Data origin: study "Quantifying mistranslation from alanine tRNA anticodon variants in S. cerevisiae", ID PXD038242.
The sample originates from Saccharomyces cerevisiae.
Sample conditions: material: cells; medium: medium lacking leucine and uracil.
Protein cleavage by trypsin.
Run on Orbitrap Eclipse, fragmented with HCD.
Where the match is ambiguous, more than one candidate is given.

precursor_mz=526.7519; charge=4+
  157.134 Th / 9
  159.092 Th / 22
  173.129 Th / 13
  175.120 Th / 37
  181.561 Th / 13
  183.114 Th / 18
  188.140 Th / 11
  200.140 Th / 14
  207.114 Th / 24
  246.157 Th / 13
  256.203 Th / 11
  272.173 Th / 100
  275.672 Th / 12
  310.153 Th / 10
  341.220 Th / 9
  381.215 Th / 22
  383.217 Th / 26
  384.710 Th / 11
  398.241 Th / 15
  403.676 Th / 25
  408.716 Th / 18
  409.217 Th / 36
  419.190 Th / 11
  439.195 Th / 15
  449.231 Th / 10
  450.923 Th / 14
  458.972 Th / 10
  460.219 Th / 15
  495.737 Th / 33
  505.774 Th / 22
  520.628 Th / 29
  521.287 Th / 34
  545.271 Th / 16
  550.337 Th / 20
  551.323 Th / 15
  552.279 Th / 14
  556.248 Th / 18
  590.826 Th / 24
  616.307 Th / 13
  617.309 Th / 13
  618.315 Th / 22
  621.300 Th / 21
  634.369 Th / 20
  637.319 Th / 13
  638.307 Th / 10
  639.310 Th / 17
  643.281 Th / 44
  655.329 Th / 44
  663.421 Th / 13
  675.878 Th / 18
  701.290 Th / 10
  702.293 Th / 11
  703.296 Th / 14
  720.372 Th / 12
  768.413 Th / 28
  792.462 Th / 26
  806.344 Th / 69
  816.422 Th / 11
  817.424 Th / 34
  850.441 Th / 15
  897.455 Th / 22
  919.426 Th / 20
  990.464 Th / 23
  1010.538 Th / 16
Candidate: TAHELSM(+15.99)QTVAIYSHEDR
Estimated confidence: high
Molecular formula: C88H138N26O32S
Matched intensity: 29%
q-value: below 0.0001
Protein match: Pyruvate carboxylase 1 (PYC1, P11154)
Protein positions: 37-54
Organism: Saccharomyces cerevisiae
Fragment assignments: y6 = 806.344; y5 = 643.281; y1 = 175.120; y8²⁺ = 495.737; y6²⁺ = 403.676; y8 = 990.464; b6-H2O = 621.300; y7 = 919.426; y4 = 556.248; b6 = 639.310; y9²⁺ = 545.271; b4 = 439.195; y7²⁺ = 460.219; b5 = 552.279; y3 = 419.190; b3 = 310.153